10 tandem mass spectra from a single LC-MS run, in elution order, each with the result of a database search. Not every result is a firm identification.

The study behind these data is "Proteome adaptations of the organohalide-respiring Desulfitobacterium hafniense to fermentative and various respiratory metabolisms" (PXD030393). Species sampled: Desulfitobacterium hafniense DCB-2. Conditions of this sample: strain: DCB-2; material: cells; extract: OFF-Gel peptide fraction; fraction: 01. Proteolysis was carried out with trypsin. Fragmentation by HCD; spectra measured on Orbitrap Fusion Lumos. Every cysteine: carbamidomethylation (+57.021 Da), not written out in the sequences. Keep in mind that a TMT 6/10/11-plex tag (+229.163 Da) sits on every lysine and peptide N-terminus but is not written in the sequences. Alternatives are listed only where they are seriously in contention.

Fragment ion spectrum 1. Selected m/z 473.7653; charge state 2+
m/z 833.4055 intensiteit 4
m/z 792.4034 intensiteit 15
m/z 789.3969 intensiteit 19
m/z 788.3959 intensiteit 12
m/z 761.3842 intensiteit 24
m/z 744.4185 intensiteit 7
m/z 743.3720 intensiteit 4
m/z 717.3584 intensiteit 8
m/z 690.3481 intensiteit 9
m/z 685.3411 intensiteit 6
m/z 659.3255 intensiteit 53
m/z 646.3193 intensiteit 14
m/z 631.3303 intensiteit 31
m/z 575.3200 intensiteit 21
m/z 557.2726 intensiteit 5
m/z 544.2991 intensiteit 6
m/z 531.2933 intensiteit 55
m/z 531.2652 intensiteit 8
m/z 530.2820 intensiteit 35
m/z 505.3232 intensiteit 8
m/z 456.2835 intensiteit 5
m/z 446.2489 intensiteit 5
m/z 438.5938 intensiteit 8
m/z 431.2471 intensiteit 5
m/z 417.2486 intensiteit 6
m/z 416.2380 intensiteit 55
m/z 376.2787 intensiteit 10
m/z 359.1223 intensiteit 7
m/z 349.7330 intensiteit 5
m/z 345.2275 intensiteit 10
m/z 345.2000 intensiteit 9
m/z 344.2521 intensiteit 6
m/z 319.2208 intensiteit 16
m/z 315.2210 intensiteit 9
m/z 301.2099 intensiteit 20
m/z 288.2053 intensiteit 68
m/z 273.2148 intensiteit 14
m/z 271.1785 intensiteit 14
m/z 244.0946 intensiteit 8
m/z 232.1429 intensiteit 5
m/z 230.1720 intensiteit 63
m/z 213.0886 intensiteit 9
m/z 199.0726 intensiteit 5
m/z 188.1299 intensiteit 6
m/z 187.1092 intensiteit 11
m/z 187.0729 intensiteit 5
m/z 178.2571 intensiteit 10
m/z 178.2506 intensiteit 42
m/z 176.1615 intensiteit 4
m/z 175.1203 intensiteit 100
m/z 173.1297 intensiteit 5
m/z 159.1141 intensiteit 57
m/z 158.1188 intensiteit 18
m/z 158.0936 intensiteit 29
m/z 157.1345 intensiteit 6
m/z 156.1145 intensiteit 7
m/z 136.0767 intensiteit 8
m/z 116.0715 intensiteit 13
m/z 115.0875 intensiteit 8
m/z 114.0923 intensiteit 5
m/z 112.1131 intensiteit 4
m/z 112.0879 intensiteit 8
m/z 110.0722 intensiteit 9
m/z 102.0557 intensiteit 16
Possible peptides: none found

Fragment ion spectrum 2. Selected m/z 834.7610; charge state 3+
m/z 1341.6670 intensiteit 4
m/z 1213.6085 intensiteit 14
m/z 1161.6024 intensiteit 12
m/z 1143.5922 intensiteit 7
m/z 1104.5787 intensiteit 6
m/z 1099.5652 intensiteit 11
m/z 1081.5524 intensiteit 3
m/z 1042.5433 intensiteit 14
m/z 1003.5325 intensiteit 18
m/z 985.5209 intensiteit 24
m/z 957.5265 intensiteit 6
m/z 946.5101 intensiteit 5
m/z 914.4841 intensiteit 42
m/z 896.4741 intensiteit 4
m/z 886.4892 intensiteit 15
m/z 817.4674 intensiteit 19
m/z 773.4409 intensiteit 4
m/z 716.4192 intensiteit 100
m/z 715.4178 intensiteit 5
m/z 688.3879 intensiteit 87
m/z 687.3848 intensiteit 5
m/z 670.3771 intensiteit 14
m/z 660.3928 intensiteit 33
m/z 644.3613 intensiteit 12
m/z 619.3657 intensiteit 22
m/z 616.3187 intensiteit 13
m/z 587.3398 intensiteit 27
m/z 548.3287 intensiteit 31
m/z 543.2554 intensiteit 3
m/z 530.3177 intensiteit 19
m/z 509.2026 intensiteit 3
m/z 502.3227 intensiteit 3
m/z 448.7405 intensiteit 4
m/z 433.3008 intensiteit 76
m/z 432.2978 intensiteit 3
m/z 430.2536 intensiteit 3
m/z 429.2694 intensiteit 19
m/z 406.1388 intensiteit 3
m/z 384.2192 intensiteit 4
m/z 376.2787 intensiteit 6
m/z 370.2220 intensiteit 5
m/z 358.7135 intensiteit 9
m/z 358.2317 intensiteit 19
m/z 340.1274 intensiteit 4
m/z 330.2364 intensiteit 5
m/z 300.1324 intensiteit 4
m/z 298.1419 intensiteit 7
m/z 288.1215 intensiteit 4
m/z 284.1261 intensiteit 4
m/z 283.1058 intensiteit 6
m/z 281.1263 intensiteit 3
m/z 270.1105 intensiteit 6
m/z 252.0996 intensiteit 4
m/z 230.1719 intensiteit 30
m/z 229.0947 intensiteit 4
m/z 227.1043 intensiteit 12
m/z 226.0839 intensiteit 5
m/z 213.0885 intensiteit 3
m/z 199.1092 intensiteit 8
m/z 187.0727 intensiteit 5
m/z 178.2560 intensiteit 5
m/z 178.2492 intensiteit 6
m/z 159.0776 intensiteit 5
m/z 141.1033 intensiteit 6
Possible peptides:
1. QATGTPEAGGNQGTGETPADGK, very strong
Modifications: only the fixed ones
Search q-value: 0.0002
Taxon: Desulfitobacterium hafniense
Ions assigned: int. TG = 159.0776, int. GE = 187.0727, int. TP = 199.1092, int. PE = 227.1043, int. GGN = 229.0947, tag ion = 230.1719, int. TGE-H2O = 270.1105, int. PAD = 284.1261, int. TGE = 288.1215, int. PEA = 298.1419, int. GNQ = 300.1324, a1 = 330.2364, b1 = 358.2317, y5²⁺ = 358.7135, y1 = 376.2787, b2 = 429.2694, y2 = 433.3008, a3 = 502.3227, b3 = 530.3177, y3 = 548.3287, b4 = 587.3398, y4 = 619.3657, a5 = 660.3928, b5-H2O = 670.3771, b5 = 688.3879, y5 = 716.4192, y6 = 817.4674, a7 = 886.4892, b7-H2O = 896.4741, b7 = 914.4841, y7 = 946.5101, a8 = 957.5265, b8 = 985.5209, y8 = 1003.5325, b9 = 1042.5433, b10-H2O = 1081.5524, b10 = 1099.5652, y9 = 1104.5787, y10-H2O = 1143.5922, y10 = 1161.6024, b11 = 1213.6085, b12 = 1341.6670

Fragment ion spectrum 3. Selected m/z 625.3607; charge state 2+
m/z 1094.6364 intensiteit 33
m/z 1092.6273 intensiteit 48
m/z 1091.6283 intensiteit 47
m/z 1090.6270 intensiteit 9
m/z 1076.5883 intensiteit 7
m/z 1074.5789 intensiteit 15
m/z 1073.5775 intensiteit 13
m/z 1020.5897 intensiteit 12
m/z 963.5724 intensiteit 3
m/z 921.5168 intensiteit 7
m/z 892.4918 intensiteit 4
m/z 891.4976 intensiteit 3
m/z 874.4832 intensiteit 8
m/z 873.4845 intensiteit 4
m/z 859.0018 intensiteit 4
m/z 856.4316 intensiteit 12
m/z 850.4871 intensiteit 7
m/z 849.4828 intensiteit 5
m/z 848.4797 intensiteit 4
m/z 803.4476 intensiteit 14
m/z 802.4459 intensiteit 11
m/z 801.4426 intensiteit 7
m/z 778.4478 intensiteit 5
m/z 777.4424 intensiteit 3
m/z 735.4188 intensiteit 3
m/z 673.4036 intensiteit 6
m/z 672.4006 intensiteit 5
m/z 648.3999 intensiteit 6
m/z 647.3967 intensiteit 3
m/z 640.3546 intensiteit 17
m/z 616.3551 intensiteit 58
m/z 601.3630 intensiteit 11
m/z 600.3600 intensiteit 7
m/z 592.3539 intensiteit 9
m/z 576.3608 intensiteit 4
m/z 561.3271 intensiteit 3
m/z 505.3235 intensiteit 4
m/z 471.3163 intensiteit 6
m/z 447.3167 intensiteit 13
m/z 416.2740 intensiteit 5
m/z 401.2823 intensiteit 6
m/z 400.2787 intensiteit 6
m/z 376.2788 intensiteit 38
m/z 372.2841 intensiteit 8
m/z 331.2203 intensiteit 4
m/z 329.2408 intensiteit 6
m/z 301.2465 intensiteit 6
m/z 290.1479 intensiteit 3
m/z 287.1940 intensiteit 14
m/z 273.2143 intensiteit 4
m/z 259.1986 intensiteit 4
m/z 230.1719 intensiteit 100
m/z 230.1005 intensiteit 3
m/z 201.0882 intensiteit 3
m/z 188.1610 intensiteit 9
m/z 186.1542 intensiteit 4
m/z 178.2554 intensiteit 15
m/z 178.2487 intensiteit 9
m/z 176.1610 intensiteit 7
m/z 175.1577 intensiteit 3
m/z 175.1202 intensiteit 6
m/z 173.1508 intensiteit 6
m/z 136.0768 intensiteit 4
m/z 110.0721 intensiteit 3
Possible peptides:
1. GLDTEEK, moderate
Ions assigned: tag ion = 230.1719, a1 = 259.1986, b1 = 287.1940, a2 = 372.2841, y1 = 376.2788, b2 = 400.2787, y2 = 505.3235, b4 = 616.3551, y4 = 735.4188, b6-H2O = 856.4316
Probable second peptide in the scan: GLAEAEAK, charge 2, m/z 623.88; its peaks: y2 = 447.3167, b3 = 471.3163, y3 = 576.3608, b4 = 600.3600, y4 = 647.3967

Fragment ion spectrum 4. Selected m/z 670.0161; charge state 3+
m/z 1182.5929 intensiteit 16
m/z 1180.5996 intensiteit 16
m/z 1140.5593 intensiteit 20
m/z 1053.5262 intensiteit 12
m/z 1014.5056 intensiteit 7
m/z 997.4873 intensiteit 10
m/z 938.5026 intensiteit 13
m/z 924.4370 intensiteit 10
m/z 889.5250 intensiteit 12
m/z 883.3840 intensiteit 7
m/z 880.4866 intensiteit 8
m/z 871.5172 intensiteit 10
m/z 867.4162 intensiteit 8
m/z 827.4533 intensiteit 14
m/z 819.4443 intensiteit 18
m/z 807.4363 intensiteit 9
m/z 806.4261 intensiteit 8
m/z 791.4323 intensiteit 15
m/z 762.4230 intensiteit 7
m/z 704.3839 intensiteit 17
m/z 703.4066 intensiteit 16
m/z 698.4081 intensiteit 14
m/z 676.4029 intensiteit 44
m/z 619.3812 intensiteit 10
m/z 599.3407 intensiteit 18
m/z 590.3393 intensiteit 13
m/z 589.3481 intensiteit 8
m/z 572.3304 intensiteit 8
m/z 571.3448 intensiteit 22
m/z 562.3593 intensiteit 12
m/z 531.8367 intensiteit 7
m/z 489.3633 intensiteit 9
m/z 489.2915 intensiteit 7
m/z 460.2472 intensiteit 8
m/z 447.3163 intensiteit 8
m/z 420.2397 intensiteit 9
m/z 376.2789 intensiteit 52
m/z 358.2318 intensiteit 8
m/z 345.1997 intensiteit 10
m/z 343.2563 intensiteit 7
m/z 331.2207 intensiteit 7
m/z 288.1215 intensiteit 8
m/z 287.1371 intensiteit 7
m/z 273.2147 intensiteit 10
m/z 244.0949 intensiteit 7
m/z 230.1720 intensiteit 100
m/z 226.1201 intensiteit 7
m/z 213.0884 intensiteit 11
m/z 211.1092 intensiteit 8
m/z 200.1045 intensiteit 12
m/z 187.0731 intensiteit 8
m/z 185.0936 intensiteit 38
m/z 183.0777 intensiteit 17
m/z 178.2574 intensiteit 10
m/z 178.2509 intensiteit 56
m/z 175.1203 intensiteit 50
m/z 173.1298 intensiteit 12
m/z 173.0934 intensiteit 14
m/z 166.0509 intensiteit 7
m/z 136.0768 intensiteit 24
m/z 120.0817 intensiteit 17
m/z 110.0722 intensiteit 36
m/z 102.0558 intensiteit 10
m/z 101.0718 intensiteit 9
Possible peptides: no peptide assigned

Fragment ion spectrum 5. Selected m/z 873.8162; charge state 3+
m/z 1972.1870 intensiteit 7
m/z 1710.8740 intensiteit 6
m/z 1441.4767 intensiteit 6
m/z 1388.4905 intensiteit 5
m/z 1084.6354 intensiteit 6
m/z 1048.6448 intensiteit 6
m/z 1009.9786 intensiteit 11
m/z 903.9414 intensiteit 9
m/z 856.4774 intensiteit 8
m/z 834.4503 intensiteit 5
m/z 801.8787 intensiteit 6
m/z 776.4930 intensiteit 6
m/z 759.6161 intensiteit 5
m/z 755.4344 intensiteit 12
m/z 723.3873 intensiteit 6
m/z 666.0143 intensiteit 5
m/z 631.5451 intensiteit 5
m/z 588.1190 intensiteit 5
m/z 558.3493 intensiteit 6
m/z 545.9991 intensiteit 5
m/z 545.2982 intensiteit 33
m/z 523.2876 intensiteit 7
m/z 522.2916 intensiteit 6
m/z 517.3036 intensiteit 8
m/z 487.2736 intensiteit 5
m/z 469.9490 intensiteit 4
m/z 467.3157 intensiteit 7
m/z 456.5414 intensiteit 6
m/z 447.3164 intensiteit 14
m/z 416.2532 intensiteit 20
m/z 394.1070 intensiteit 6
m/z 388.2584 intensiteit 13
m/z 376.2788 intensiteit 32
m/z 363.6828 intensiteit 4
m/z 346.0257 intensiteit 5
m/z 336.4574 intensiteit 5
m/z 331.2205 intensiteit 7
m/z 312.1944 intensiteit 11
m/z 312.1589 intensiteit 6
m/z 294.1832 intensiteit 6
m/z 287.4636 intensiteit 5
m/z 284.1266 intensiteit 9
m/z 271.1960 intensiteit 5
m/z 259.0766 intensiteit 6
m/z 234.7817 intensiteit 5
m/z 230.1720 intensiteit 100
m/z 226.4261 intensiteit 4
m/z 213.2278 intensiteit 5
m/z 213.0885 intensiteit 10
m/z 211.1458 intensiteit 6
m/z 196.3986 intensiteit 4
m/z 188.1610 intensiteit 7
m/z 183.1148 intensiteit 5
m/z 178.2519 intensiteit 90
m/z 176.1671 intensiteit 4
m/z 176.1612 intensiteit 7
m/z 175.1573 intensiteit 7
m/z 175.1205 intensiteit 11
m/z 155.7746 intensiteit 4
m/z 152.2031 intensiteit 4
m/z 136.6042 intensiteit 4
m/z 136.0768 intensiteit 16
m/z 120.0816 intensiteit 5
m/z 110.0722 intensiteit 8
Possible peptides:
1. WEPLTVTADEAEDEKAK, strong
Modifications: only the fixed ones
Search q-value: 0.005
Taxon: Desulfitobacterium hafniense
Ions assigned: tag ion = 230.1720, int. PLT-H2O = 294.1832, int. PLT = 312.1944, y1 = 376.2788, a1 = 388.2584, b1 = 416.2532, y2 = 447.3164, y4²⁺ = 467.3157, a2 = 517.3036, b2 = 545.2982, int. EKA = 558.3493, b4 = 755.4344, b5 = 856.4774, y5 = 1048.6448

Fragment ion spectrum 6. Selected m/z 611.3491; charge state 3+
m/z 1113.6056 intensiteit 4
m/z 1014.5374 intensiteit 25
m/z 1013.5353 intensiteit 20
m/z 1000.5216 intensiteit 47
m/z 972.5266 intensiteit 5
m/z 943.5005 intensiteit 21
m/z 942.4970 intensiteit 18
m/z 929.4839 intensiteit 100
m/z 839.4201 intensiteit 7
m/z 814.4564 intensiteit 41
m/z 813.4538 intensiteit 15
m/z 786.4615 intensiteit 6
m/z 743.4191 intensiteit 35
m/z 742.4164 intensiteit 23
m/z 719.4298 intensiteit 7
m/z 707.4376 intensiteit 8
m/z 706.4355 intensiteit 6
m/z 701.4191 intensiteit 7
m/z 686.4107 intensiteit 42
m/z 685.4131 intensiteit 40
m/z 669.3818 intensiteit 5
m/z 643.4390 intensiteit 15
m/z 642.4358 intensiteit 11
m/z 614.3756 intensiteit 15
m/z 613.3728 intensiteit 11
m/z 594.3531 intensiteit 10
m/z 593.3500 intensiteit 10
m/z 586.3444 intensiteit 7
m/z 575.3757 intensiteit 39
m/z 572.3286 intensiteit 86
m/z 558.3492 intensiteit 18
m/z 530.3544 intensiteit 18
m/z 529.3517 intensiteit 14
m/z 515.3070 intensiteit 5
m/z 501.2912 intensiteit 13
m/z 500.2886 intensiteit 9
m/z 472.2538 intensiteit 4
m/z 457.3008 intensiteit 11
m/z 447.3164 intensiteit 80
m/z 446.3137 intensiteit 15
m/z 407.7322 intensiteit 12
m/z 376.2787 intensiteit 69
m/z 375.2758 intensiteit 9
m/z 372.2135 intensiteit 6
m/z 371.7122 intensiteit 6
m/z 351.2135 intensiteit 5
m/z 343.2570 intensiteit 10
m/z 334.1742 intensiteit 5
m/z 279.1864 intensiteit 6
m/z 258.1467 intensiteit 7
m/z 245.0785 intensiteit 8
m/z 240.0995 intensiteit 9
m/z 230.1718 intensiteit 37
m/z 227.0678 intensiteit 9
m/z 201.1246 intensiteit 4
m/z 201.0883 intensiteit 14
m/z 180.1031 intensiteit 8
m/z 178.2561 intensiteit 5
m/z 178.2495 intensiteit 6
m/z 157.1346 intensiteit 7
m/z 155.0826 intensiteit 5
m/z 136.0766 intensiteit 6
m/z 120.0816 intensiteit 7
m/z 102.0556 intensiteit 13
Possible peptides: unassigned

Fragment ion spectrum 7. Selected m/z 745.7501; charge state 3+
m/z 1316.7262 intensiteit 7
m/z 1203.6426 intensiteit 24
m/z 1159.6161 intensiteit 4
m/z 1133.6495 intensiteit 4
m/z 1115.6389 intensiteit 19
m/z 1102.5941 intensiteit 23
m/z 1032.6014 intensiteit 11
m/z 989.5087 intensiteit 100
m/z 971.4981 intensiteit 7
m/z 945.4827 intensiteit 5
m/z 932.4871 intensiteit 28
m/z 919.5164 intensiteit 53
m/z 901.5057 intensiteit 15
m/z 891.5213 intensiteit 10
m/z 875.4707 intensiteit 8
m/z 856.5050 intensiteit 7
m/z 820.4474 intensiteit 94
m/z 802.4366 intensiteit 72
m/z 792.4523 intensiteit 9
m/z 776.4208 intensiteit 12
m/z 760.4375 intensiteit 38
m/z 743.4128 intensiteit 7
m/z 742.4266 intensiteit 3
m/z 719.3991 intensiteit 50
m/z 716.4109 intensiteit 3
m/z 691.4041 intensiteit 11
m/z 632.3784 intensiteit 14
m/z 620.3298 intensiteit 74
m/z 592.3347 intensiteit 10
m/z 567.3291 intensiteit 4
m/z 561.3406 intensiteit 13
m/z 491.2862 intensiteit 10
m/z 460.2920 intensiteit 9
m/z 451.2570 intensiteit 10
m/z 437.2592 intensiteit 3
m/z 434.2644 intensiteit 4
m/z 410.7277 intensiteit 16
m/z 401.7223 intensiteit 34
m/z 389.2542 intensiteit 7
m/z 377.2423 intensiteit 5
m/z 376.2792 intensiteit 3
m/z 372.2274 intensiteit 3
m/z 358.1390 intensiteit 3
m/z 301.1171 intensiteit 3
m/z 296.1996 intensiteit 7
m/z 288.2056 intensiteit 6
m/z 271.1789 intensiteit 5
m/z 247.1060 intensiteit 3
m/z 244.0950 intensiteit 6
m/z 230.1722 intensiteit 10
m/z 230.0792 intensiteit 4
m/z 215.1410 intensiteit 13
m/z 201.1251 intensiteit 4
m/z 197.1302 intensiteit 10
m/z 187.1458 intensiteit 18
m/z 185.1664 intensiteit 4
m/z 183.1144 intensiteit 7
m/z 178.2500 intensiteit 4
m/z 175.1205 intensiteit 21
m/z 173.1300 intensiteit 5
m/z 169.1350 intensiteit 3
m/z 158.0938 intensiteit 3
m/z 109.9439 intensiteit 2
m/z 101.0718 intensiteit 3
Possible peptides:
1. FGGEVTVITLGGDQATATIR, very strong
Modifications: only the fixed ones
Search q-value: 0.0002
Taxon: Desulfitobacterium hafniense
Ions assigned: immonium Q = 101.0718, y1-NH3 = 158.0938, int. VT-CO = 173.1300, y1 = 175.1205, int. VT-H2O = 183.1144, int. IT-CO = 187.1458, int. IT-H2O = 197.1302, int. VT = 201.1251, int. IT = 215.1410, int. GGD = 230.0792, tag ion = 230.1722, int. DQ = 244.0950, y2-NH3 = 271.1789, y2 = 288.2056, int. GDQ = 301.1171, int. GGDQ = 358.1390, y3-NH3 = 372.2274, b1 = 377.2423, y3 = 389.2542, b2 = 434.2644, y4 = 460.2920, b3 = 491.2862, y5 = 561.3406, a4 = 592.3347, b4 = 620.3298, y6 = 632.3784, a5 = 691.4041, b5 = 719.3991, y7-H2O = 742.4266, y7-NH3 = 743.4128, y7 = 760.4375, a6 = 792.4523, b6-H2O = 802.4366, b6 = 820.4474, y8 = 875.4707, a7 = 891.5213, b7-H2O = 901.5057, b7 = 919.5164, y9 = 932.4871, y10-H2O = 971.4981, y10 = 989.5087, b8 = 1032.6014, y11 = 1102.5941, b9-H2O = 1115.6389, b9 = 1133.6495, y12 = 1203.6426, y13 = 1316.7262

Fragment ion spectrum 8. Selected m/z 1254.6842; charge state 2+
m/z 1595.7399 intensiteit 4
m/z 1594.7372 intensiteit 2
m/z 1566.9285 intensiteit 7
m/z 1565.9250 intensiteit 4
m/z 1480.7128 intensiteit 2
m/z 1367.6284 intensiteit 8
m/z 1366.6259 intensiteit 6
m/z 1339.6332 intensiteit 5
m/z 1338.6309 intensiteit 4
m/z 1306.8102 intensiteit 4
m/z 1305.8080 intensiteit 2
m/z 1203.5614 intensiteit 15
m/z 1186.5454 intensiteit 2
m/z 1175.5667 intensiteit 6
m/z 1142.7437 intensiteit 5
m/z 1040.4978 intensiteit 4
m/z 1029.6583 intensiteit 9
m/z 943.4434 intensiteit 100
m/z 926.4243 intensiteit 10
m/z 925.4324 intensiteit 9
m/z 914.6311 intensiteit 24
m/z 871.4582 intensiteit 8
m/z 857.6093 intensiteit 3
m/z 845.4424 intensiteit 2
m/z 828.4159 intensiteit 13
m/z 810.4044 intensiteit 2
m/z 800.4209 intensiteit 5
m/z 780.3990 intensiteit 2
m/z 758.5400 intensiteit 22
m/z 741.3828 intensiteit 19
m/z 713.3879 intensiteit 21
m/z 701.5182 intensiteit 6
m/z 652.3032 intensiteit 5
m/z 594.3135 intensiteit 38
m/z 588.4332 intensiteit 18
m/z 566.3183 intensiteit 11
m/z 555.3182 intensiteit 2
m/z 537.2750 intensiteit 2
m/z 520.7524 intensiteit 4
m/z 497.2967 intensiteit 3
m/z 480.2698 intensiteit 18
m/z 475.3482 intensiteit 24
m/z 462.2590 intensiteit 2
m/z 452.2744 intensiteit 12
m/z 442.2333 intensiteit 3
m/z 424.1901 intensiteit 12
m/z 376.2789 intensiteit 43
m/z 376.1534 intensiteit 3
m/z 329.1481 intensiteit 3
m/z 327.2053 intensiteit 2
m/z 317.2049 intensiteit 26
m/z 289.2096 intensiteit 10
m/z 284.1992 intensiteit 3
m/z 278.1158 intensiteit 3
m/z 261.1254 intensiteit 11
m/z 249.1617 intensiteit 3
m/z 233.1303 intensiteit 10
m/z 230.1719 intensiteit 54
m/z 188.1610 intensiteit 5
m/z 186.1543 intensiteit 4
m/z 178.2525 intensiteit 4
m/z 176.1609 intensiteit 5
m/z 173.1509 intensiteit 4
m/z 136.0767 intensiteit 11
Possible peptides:
1. SYNFSDPYYIDGVGLLVK, very strong
Modifications: only the fixed ones
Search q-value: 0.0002
Taxon: Desulfitobacterium hafniense
Ions assigned: immonium Y = 136.0767, tag ion = 230.1719, int. PY-CO = 233.1303, int. PY = 261.1254, int. YN = 278.1158, int. GLL = 284.1992, a1 = 289.2096, b1 = 317.2049, int. GVGL = 327.2053, int. DGVG = 329.1481, int. DPY = 376.1534, y1 = 376.2789, int. PYY = 424.1901, a2 = 452.2744, b2-H2O = 462.2590, y2 = 475.3482, b2 = 480.2698, int. PYYI = 537.2750, a3 = 566.3183, y3 = 588.4332, b3 = 594.3135, int. PYYID = 652.3032, y4 = 701.5182, a4 = 713.3879, b4 = 741.3828, y5 = 758.5400, a5 = 800.4209, b5-H2O = 810.4044, b5 = 828.4159, y6 = 857.6093, y7 = 914.6311, b6-H2O = 925.4324, b6-NH3 = 926.4243, b6 = 943.4434, y8 = 1029.6583, b7 = 1040.4978, y9 = 1142.7437, a8 = 1175.5667, b8-NH3 = 1186.5454, b8 = 1203.5614, y10 = 1305.8080, y10 M+1 = 1306.8102, a9 = 1338.6309, a9 M+1 = 1339.6332, b9 = 1366.6259, b9 M+1 = 1367.6284, y12 = 1565.9250, y12 M+1 = 1566.9285, b11 = 1594.7372, b11 M+1 = 1595.7399

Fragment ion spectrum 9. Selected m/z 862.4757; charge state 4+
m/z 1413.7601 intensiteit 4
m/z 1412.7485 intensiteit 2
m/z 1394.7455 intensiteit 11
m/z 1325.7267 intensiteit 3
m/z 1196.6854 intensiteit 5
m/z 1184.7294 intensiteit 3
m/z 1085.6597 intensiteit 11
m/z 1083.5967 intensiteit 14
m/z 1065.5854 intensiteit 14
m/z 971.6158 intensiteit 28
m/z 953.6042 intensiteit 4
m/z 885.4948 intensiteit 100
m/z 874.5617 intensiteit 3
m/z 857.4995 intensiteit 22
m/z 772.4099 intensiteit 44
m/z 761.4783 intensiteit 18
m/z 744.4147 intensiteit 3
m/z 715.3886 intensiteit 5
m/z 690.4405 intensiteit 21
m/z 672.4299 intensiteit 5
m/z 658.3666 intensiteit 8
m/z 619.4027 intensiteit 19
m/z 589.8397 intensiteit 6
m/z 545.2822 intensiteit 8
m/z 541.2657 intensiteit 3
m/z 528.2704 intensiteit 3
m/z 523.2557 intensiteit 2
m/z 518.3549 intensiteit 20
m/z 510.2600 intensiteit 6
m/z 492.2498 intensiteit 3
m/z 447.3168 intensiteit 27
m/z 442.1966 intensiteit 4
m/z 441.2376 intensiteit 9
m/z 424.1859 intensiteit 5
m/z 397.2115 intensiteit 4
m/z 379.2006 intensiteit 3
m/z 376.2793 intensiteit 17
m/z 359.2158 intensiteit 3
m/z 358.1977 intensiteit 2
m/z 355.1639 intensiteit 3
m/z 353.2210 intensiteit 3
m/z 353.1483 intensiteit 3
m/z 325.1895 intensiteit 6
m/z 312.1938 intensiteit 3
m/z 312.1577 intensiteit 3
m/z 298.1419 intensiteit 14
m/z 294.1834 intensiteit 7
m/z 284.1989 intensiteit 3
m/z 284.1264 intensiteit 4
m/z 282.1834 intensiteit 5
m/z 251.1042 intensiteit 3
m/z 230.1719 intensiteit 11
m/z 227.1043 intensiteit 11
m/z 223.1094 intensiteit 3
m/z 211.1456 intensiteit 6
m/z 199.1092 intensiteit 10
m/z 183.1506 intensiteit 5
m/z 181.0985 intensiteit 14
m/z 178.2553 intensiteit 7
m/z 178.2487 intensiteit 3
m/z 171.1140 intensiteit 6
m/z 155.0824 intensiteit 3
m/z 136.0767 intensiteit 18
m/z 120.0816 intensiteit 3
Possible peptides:
1. EGEIGGLPTIESYVFSGPEAVNPLAATAAK, very strong
Modifications: only the fixed ones
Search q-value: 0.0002
Taxon: Desulfitobacterium hafniense
Ions assigned: immonium F = 120.0816, immonium Y = 136.0767, int. GP = 155.0824, int. IG = 171.1140, int. PT-H2O = 181.0985, int. LP-CO = 183.1506, int. PT = 199.1092, int. LP = 211.1456, int. SY-CO = 223.1094, int. PE = 227.1043, tag ion = 230.1719, int. SY = 251.1042, int. PLA = 282.1834, int. GPE = 284.1264, int. LPT-H2O = 294.1834, int. PEA = 298.1419, int. LPT = 312.1938, int. NPL = 325.1895, int. PLAA = 353.2210, int. GPEA = 355.1639, b1 = 359.2158, y1 = 376.2793, int. PEAV = 397.2115, int. PTIE = 441.2376, y2 = 447.3168, y3 = 518.3549, int. PTIES = 528.2704, b3 = 545.2822, y4 = 619.4027, b4 = 658.3666, y5-H2O = 672.4299, y5 = 690.4405, b5 = 715.3886, a6 = 744.4147, y6 = 761.4783, b6 = 772.4099, a7 = 857.4995, y7 = 874.5617, b7 = 885.4948, y8-H2O = 953.6042, y8 = 971.6158, b9-H2O = 1065.5854, b9 = 1083.5967, y9 = 1085.6597, y10 = 1184.7294, b10 = 1196.6854, b11 = 1325.7267, b12-H2O = 1394.7455, b12 = 1412.7485, b12 M+1 = 1413.7601

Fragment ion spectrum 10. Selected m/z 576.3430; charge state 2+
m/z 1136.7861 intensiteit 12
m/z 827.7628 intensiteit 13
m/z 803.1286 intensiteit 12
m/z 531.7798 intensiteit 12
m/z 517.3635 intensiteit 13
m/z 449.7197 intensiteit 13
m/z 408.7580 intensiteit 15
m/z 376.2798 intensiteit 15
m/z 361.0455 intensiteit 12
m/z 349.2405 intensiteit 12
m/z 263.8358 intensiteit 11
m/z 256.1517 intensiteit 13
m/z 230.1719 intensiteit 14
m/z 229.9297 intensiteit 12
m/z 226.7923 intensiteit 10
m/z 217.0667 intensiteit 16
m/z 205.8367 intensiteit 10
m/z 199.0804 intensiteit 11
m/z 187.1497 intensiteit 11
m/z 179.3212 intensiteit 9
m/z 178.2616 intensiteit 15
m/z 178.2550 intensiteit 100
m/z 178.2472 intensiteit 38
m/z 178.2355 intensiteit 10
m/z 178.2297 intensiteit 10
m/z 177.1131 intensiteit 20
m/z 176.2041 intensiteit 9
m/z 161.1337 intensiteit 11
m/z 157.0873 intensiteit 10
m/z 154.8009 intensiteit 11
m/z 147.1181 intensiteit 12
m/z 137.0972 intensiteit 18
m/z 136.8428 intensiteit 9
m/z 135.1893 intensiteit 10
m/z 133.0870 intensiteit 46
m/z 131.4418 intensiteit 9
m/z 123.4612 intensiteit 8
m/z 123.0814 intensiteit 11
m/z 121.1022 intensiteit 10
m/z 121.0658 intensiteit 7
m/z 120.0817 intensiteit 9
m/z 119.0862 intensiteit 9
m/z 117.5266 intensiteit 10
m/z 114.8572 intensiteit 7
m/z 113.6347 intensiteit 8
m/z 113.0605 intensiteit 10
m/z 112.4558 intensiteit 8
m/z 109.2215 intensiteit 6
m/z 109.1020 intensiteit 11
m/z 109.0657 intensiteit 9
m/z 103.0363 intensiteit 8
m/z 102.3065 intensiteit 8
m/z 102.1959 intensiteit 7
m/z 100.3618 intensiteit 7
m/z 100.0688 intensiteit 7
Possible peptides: unassigned